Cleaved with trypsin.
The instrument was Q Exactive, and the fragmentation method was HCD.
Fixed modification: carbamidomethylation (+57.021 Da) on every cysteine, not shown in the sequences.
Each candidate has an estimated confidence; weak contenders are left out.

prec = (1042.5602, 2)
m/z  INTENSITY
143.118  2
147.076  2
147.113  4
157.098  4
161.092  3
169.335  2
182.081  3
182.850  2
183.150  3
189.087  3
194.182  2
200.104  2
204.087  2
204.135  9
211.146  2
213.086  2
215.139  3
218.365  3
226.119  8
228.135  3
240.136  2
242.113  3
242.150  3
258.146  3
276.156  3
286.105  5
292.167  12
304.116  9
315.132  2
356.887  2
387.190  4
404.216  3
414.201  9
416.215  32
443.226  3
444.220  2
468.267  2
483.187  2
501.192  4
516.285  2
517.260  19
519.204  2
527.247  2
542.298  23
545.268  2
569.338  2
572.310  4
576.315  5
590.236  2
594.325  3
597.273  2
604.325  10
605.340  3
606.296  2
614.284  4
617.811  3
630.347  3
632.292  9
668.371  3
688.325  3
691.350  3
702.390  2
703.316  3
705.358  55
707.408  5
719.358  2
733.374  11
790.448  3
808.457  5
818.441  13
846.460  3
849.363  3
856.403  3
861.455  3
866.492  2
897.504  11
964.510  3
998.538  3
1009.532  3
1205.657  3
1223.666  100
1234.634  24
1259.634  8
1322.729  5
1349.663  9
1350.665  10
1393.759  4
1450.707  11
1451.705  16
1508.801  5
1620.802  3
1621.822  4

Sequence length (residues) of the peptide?
The peptide has 20 residues.

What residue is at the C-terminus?
Lysine [K].

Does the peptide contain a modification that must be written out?
Yes, the peptide bears carbamylation on the N-terminus.

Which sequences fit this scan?
1) (carb)-IYKQDAVPGATPVAITPDGK (prob. 90%)

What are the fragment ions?
  147.113 y1
  157.098 b1
  204.135 y2
  226.119 internal PGA
  292.167 a2
  315.132 internal QDA
  414.201 internal QDAV
  416.215 y4
  443.226 internal KQDA
  517.260 y5
  576.315 b4
  630.347 y6
  691.350 b5
  861.455 b7
  897.504 y9
  964.510 y19^2+
  1205.657 y13-18
  1223.666 y13
  1322.729 y14
  1393.759 y15
  1508.801 y16

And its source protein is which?
Peptidase S9 prolyl oligopeptidase catalytic domain-containing protein (NEMVEDRAFT_v1g163628, A7RWV1), residues 107 to 126.

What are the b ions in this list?
b1, b4, b5 and b7.